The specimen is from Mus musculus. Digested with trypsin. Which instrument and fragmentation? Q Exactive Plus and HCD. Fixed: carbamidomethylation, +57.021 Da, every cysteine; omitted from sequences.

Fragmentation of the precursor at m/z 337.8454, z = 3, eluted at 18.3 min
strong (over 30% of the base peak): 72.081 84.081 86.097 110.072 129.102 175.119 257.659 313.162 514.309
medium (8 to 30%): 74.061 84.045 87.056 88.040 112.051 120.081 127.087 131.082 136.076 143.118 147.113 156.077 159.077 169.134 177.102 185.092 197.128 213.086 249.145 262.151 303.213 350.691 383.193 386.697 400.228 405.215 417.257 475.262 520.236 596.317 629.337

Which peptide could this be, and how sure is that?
{"DPVADPNKR": 0.99}

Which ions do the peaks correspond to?
immonium V 72.081
immonium K-NH3 84.081
immonium N 87.056
a1 88.040
int PV-CO 169.134
y1 175.119
a2 185.092
int PV 197.128
b2 213.086
y4-NH3 2+ 249.145
y4 2+ 257.659
y2 303.213
y6 2+ 350.691
b4 383.193
y7 2+ 400.228
y3 417.257
y4 514.309
y5 629.337

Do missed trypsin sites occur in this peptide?
The count is 1, after K8.